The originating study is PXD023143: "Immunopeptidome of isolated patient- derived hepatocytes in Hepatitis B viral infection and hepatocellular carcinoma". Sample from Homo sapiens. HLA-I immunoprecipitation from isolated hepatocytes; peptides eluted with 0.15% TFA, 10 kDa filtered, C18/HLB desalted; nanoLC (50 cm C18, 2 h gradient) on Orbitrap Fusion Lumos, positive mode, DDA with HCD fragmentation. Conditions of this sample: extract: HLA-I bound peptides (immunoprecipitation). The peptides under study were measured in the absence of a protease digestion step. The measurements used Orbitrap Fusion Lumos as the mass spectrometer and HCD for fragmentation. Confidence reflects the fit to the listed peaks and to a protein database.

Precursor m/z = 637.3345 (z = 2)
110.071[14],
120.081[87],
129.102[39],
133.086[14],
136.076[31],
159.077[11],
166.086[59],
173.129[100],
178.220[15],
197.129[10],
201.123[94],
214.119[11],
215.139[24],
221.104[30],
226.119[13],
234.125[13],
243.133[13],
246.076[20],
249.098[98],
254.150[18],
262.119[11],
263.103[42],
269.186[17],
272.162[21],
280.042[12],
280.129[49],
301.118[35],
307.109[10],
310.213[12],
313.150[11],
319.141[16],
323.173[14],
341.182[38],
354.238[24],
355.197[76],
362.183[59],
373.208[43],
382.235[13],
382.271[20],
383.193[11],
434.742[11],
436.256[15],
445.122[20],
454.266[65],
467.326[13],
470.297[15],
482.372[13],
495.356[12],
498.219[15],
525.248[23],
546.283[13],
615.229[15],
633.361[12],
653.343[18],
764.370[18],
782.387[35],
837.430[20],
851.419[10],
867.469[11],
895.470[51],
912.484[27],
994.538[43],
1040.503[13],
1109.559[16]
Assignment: (-17.03)-QHIYKEIVNF
Estimated probability: 0.99
Next best: none
PTMs: cyclisation to pyroglutamate on the N-terminus; Formula: C61H88N14O16; Monoisotopic mass: 1272.6503 Da; Share of listed intensity explained: 42%; Backbone bonds with an ion: 8 of 9; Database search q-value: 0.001; Protein: Mitogen-activated protein kinase 13 (MAPK13, O15264); Location: 340-349; Organism: Homo sapiens; Order not fixed by the main ion series: Q1-H2
Assigned peaks:
imm H	110.071
imm F	120.081
imm Y	136.076
y1	166.086
a2	221.104
b2	249.098
y2-H2O	262.119
y2-NH3	263.103
y2	280.129
b3	362.183
int KEIV	470.297
b4	525.248
b9-NH3++	546.283
b5	653.343
b6-H2O	764.370
b6	782.387
a7	867.469
b7	895.470
y7	912.484
b8	994.538